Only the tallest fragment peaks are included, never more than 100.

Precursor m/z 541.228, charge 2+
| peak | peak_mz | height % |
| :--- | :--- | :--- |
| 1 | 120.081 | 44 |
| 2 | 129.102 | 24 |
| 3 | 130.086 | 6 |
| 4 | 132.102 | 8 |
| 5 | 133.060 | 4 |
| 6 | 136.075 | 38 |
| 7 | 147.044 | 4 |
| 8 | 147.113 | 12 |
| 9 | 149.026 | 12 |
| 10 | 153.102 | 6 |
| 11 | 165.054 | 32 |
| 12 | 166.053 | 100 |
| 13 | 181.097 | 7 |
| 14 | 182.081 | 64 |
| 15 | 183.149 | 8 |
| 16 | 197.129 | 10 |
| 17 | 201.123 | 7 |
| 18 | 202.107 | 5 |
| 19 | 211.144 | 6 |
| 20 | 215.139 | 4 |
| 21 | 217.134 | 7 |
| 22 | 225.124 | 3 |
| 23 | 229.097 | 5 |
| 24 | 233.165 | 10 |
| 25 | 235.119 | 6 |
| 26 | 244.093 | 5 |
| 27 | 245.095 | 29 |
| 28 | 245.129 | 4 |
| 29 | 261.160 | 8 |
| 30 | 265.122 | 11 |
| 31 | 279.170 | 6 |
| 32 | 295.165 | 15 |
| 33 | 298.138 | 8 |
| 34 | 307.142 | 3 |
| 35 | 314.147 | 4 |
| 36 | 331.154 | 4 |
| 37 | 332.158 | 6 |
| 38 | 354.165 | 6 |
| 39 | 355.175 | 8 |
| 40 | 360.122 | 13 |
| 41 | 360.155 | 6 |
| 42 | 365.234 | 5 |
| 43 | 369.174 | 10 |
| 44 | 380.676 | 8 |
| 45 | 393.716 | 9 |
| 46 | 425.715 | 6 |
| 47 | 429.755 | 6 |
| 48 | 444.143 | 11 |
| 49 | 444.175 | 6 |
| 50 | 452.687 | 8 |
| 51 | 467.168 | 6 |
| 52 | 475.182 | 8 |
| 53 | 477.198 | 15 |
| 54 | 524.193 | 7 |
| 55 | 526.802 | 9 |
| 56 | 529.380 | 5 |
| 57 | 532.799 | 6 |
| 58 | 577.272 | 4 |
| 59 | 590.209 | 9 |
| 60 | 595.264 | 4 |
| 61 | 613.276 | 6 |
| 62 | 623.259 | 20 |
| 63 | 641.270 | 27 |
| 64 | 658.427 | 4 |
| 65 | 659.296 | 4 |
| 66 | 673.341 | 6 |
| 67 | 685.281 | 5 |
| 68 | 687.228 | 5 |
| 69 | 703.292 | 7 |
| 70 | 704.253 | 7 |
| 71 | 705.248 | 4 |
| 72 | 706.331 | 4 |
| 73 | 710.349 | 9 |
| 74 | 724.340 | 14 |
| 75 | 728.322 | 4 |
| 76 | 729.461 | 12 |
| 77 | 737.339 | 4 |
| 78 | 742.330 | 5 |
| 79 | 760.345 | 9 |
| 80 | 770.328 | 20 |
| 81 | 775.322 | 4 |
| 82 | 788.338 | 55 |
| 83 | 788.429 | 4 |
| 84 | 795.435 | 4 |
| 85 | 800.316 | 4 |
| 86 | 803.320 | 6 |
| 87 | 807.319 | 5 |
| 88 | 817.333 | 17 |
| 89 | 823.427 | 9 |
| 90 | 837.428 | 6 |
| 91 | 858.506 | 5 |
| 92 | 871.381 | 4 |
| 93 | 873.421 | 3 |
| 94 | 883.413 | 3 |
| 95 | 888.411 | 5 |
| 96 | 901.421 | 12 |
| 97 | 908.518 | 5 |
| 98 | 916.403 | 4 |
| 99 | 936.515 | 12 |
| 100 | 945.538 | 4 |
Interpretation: LPFDDDNVM[Oxidation] 98%
Modifications: oxidation on M9
Formula: C46H68N10O18S
Explained intensity: 21%
From protein: Maternal embryonic leucine zipper kinase (MELK, Q14680)
Organism: Homo sapiens
Neutral mass: 1080.441 Da
Interpreted peaks: 120.081 immonium F; 166.053 y1; 183.149 a2; 201.123 y2-CH4SO; 211.144 b2; 265.122 y2; 685.281 b6-H2O; 703.292 b6; 800.316 b7-NH3; 807.319 y7-CH4SO; 817.333 b7; 888.411 a8; 916.403 b8

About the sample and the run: The analysed material came from Homo sapiens. Recorded for this sample: strain: LP-1; material: cell line MHC class I immunopeptides; extract: 35% acetonitrile C18 elution. Digestion protocol: none (no protease). How were the spectra acquired? On Q Exactive, using HCD.